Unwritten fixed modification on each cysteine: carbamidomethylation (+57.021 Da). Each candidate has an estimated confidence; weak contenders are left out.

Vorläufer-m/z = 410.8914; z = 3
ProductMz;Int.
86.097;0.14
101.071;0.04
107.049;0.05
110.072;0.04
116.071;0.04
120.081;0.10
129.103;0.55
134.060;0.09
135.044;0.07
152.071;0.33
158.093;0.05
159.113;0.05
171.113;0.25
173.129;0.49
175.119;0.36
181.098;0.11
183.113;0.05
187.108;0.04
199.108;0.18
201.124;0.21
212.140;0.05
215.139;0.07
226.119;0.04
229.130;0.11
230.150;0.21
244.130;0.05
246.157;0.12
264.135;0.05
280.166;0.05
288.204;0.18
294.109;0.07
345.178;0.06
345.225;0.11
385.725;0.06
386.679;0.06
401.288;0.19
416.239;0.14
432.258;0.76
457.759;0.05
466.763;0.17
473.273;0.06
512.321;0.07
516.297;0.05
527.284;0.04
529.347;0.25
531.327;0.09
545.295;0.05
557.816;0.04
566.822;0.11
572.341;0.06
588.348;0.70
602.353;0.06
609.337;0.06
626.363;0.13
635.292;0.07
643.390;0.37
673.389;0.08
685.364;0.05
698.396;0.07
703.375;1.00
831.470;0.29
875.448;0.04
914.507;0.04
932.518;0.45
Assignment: unassigned

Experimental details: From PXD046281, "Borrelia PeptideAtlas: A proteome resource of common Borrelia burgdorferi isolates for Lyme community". Organism: Borreliella burgdorferi. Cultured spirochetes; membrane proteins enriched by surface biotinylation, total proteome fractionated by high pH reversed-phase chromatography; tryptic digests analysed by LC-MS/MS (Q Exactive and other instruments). Experimental condition: run type: fraction series; strain: B31-5A4; extract: total proteome, high pH reversed-phase fractionation; fraction: fraction 3.